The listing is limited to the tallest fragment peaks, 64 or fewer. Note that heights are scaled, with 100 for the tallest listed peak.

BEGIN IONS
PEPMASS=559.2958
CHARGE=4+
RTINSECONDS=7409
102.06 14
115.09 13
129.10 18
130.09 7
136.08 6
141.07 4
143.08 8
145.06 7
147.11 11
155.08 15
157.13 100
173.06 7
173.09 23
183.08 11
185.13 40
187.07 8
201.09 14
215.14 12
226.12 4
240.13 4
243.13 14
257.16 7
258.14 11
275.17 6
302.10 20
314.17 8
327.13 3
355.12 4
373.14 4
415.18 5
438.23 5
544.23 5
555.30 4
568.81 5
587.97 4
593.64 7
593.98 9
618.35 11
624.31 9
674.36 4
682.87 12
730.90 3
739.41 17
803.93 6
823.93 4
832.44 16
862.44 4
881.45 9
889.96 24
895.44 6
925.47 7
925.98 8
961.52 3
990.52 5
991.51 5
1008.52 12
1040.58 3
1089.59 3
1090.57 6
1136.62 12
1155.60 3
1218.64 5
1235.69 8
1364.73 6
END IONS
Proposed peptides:
1. ALEAAN(+0.98)GELEVKIRDWYQK - near certain, 99%
Mods: deamidation on N6 | Elemental formula: C100H156N26O32 | Measured neutral mass: 2233.154 Da | Residues whose order the peaks leave open: A1-L2, R14-D15
Labelled peaks:
mz,ion
102.06,imm(E)
115.09,internal AA-28
129.10,y1-18
130.09,y1-17
136.08,imm(Y)
143.08,internal AA
145.06,internal N(+0.98)G-28
147.11,y1
157.13,a2
173.06,internal N(+0.98)G
173.09,internal EA-28
183.08,internal EA-18
185.13,b2
187.07,internal AN(+0.98)
201.09,internal EA
215.14,internal LE-28
243.13,internal LE
257.16,y2-18
258.14,y2-17
275.17,y2
302.10,internal N(+0.98)GE
314.17,b3
373.14,internal AN(+0.98)GE
415.18,internal N(+0.98)GEL
438.23,y3
555.30,y13(3+)
568.81,y8(2+)
593.64,y14(3+)
593.98,y14(3+)+i
618.35,y9(2+)
624.31,y4
674.36,y10-17(2+)
682.87,y10(2+)
730.90,y11-17(2+)
739.41,y11(2+)
803.93,y12(2+)
823.93,y13-17(2+)
832.44,y13(2+)
881.45,y14-17(2+)
889.96,y14(2+)
895.44,y6
925.47,y15(2+)
925.98,y15(2+)+i
990.52,y7-18
991.51,y7-17
1008.52,y7
1136.62,y8
1235.69,y9
1364.73,y10

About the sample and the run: The analysed material came from Homo sapiens. Sample details: material: breast tumour tissue (FFPE) spiked with super-SILAC mix. Enzymatic digestion was performed using trypsin. The method of fragmentation was HCD.